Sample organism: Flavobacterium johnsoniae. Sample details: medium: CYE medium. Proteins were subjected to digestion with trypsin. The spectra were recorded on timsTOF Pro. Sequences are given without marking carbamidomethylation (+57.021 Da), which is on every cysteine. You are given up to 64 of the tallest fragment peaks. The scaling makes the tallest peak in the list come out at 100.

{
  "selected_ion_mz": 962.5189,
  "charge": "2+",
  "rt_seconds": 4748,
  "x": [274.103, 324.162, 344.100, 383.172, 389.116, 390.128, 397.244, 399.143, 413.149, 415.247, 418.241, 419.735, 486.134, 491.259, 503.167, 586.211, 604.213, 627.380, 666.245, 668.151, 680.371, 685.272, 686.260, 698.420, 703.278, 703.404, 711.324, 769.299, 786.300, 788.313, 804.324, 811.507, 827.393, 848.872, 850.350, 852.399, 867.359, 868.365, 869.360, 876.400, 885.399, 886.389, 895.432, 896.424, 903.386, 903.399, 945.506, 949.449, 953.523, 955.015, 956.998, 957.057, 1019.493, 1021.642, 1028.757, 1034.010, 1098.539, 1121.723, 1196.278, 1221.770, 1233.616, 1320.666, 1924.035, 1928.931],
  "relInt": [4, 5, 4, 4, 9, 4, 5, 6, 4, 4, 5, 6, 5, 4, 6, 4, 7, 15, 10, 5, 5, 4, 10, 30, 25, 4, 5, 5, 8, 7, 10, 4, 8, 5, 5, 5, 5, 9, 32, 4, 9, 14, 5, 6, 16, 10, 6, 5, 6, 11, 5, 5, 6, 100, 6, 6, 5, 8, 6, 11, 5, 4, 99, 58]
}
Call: NGCGNTVTVPILAPLELR (probable)
Elemental formula: C83H142N24O26S; Error: -0.8 ppm; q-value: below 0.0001; From protein: SprB (sprB, A1E5U5); Neutral mass: 1923.023 Da; Residues whose order the peaks leave open: N1-N5, P10-I11, P14-R18
Labelled peaks: 627.380 (y5); 698.420 (y6); 811.507 (y7); 1021.642 (y9); 1221.770 (y11); 503.167 (b5); 604.213 (b6); 703.278 (b7); 804.324 (b8); 903.399 (b9); 486.134 (b5-NH3); 586.211 (b6-H2O); 685.272 (b7-H2O); 686.260 (b7-NH3); 885.399 (b9-H2O); 886.389 (b9-NH3); 953.523 (precursor-H2O^2+); 1924.035 (precursor); 397.244 (internal VTVP)